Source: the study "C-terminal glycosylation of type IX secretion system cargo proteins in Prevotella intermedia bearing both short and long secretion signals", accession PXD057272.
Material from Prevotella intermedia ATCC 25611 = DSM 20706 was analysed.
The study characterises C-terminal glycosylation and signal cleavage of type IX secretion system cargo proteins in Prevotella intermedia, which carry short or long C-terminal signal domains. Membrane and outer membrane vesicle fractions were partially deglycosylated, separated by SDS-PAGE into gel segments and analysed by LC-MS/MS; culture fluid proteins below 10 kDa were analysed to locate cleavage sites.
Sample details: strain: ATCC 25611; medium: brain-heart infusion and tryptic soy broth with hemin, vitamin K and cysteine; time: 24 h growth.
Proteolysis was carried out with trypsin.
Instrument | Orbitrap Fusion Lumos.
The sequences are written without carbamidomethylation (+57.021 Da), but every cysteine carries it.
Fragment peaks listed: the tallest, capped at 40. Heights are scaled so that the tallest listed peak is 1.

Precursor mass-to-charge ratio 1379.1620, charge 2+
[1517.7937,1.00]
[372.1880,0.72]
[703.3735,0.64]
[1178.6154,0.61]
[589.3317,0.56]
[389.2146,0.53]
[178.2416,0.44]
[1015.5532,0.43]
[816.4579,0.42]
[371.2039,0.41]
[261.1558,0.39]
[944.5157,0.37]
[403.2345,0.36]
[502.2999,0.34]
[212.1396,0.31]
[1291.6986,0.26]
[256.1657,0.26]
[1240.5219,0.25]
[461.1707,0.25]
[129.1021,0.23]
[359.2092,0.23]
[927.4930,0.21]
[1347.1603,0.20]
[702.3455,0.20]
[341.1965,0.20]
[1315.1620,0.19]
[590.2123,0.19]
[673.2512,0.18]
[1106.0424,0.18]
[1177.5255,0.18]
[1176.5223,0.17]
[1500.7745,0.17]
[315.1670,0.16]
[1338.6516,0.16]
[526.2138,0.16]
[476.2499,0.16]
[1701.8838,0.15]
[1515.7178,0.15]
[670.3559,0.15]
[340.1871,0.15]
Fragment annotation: none
Proposed sequence: no peptide assigned
Neutral mass: 2756.309 Da